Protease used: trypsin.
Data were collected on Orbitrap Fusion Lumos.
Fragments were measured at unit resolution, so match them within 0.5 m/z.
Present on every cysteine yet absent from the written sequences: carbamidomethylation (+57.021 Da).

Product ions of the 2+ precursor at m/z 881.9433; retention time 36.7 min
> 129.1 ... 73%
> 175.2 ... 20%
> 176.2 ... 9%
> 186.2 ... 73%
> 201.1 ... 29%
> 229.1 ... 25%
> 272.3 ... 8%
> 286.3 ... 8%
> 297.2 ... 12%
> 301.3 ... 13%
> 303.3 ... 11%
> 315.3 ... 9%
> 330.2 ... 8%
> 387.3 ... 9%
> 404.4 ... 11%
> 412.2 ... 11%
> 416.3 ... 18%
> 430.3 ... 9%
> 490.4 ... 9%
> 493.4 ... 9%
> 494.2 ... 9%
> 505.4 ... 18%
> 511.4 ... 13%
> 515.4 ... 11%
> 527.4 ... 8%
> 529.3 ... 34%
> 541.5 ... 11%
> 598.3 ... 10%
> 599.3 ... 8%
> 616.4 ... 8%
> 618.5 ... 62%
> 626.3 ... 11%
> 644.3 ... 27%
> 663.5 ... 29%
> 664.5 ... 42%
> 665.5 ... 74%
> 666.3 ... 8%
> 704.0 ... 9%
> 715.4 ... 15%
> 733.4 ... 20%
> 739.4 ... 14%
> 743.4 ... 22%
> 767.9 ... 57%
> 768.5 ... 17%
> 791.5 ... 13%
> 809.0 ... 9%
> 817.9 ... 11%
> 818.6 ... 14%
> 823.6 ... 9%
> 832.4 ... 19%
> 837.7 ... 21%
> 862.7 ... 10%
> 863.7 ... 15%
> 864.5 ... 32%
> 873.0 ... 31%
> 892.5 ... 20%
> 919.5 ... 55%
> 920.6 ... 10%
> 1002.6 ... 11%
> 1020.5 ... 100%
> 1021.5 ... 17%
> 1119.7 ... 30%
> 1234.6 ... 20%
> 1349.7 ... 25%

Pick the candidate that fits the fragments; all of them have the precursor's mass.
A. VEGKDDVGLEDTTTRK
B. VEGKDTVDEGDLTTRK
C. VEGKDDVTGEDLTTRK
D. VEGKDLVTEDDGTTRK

Answer: C

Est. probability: 0.99
Fragment ions: 129.1 -> y1-H2O+, 201.1 -> a2+, 229.1 -> b2+, 303.3 -> y2+, 387.3 -> y3-NH3+, 404.4 -> y3+, 505.4 -> y4+, 511.4 -> b5-H2O+, 529.3 -> b5+, 616.4 -> a6+, 618.5 -> y5+, 626.3 -> b6-H2O+, 644.3 -> b6+, 715.4 -> a7+ or y6-H2O+, 733.4 -> y6+, 739.4 -> y13++, 743.4 -> b7+, 767.9 -> y14++, 809.0 -> b15++, 823.6 -> y15-H2O++, 832.4 -> y15++, 873.0 -> parent-H2O++, 919.5 -> y8+, 920.6 -> y8+ isotope, 1002.6 -> y9-H2O+, 1020.5 -> y9+, 1021.5 -> y9+ isotope, 1119.7 -> y10+, 1234.6 -> y11+, 1349.7 -> y12+